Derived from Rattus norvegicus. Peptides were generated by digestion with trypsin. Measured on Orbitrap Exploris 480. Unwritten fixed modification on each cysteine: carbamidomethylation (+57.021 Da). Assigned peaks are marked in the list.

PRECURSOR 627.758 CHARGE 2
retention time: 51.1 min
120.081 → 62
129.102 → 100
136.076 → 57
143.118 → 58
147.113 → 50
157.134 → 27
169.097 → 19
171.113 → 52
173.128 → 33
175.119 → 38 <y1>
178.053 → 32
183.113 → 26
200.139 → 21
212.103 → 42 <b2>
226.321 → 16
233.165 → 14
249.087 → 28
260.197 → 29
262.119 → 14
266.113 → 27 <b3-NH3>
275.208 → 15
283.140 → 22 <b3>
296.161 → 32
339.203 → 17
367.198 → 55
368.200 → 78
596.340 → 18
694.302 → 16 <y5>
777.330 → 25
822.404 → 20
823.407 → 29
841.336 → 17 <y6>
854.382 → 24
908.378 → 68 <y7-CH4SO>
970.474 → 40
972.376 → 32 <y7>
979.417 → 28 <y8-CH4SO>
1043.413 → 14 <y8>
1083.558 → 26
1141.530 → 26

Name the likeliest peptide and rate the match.
  NPAMM[+15.9949]QEMMR | very strong, 98%

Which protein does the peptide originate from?
Ubiquilin-1 (Ubqln1, Q9JJP9), residues 235 to 244 (shared; other genes: 2).